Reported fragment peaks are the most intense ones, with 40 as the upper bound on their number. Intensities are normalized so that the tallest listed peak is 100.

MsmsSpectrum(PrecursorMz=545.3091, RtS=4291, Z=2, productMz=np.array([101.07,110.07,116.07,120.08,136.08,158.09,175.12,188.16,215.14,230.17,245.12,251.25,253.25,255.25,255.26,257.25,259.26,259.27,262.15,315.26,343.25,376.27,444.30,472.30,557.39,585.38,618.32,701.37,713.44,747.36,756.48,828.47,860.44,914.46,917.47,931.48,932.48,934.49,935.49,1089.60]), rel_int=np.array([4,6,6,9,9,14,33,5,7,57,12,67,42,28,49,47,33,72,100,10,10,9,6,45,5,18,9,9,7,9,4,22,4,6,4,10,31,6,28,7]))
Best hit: (+229.16)-LEIQDSR 0.90
Mods: a TMT 6/10/11-plex tag on the N-terminus
Formula: C43[13C]4H81N12[15N]O16
Calculated mass: 1088.6029 Da
Error: +0.7 ppm
Backbone bonds with an ion: 6 of 6
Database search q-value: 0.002
Neutral mass: 1088.604 Da
What each peak is: y1+ = 175.12, y2+ = 262.15, y5+ = 618.32, y6+ = 747.36, b1+ = 343.25, b2+ = 472.30, b3+ = 585.38, b4+ = 713.44, b5+ = 828.47, y1-NH3+ = 158.09, y2-NH3+ = 245.12, a1+ = 315.26, a2+ = 444.30, a3+ = 557.39, prec+ = 1089.60, Imm-Q = 101.07, whole tag = 230.17

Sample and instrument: The material is from Mytilus galloprovincialis. The sample: run type: fraction series; material: hemocytes; tmt mix: 5 control and 5 Vibrio splendidus infected pools; fraction: high pH fraction 3. Digestion protease: trypsin. Instrument used: LTQ Orbitrap Elite.